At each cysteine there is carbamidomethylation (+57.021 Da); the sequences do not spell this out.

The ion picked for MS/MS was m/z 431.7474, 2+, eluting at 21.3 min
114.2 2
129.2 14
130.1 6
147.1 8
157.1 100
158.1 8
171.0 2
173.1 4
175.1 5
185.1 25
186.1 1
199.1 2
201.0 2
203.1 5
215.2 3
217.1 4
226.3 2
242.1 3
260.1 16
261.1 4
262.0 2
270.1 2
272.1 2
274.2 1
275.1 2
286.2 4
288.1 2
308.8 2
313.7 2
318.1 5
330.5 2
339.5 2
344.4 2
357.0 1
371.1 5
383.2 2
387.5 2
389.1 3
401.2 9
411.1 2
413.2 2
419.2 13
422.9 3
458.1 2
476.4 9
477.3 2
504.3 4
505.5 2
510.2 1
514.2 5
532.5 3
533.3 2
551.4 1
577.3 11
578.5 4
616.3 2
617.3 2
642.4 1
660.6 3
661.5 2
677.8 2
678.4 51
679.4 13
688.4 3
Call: AITTSEIK (99%)
PTMs: none | Molecular formula: C37H67N9O14 | Calculated mass: 861.4807 Da | Bonds covered: 5 of 7 | Observed mass: 861.480 Da | Stretches of unproven order: A1-I2, S5-E6
Annotated peaks:
- 129.2: y1-H2O
- 147.1: y1
- 157.1: a2
- 185.1: b2
- 260.1: y2
- 286.2: b3
- 476.4: y4
- 477.3: y4 iso1
- 577.3: y5
- 678.4: y6
- 679.4: y6 iso1
- 688.4: a7

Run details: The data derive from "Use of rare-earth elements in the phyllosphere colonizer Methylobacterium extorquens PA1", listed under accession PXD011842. Sample organism: Methylorubrum extorquens PA1. Experimental condition: strain: PA1; material: bacterial cells. The protease used was trypsin. Spectra were acquired by HCD fragmentation; the instrument was Orbitrap Fusion. Fragment tolerance: 0.5 m/z.